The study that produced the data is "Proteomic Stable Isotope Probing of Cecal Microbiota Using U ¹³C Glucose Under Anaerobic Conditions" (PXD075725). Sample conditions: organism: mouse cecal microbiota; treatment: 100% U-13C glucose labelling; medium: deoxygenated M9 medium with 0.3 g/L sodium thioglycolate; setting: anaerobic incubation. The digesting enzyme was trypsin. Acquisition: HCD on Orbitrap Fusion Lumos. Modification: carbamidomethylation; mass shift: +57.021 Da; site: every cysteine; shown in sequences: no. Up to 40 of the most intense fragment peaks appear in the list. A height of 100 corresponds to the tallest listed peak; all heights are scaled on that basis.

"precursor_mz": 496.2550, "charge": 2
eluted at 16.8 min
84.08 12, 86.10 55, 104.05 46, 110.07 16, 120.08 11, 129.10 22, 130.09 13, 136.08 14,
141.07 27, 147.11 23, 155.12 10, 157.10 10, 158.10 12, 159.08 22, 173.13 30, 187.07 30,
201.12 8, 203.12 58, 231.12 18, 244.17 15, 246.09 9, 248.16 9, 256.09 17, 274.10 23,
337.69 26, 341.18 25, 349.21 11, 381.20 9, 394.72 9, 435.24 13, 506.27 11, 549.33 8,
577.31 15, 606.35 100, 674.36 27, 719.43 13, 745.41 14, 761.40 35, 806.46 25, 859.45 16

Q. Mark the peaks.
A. 435.24 y3 +PYR | 506.27 y4 +A | 577.31 y5 +A | 674.36 y6 +P | 337.69 y6(2+) | 761.40 y7 +S | 381.20 y7(2+) | 231.12 b2 +MV | 203.12 a2 | 104.05 Imm-M | 136.08 Imm-Y

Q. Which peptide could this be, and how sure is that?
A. MVSPAAPYR 99%

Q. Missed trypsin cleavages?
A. No.

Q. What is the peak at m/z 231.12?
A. Ion b2 is the peak at m/z 231.12: the first 2 residues (MV), charge 1+.